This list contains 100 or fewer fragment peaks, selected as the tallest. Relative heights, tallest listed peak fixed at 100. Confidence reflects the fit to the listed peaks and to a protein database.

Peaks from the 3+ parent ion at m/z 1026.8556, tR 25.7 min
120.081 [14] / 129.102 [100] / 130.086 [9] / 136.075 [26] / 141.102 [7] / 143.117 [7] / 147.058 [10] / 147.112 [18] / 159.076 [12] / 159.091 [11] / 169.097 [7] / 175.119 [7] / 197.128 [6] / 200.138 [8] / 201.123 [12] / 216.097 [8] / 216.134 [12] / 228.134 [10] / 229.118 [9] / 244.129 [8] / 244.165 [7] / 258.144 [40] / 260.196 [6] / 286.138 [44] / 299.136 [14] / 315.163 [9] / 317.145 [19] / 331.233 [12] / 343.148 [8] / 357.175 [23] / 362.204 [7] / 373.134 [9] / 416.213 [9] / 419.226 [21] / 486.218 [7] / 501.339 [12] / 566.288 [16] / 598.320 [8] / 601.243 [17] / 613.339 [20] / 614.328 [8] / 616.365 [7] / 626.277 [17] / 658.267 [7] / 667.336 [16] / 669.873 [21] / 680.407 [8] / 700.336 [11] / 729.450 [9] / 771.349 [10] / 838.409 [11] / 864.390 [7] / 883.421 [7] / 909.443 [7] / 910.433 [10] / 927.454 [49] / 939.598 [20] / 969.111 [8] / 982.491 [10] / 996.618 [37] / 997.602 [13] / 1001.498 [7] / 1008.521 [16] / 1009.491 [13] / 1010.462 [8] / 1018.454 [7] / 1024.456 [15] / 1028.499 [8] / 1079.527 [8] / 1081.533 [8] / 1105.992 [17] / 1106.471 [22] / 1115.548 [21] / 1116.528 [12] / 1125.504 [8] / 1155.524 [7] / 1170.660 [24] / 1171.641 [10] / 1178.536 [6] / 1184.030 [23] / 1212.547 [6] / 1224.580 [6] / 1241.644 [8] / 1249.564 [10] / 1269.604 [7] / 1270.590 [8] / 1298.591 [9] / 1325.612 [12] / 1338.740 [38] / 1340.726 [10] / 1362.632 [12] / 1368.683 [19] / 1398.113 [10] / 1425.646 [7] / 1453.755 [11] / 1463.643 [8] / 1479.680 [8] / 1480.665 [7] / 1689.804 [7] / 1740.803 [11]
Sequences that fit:
* TSQVTVTFHNPGVQEDPAC(pam)GPLLDAVAIK (75%)
Measured neutral mass: 3077.545 Da
What each peak is: imm. F = 120.081, y1-H2O = 129.102, y1-NH3 = 130.086, y1 = 147.112, y2 = 260.196, internal DAV = 286.138, b3-H2O = 299.136, internal SQV = 315.163, b3 = 317.145, y3 = 331.233, internal VQE = 357.175, internal QED = 373.134, b4 = 416.213, y5 = 501.339, b6-H2O = 598.320, y6 = 616.365, internal PGVQED = 626.277, y13++ = 669.873, y7 = 729.450, b17-H2O++ = 910.433, y9 = 939.598, y10 = 996.618, b9 = 1001.498, b10 = 1115.548, y11 = 1170.660, b12 = 1269.604, y13 = 1338.740, b13 = 1368.683, y14 = 1453.755, b16 = 1740.803

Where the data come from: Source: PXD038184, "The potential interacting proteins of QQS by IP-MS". Source species: Arabidopsis thaliana. Sample conditions: material: anthers; time: flower stage 12-15; extract: immunoprecipitate. Protein digestion was performed with trypsin. The instrument in this experiment was LTQ; ions were fragmented by HCD.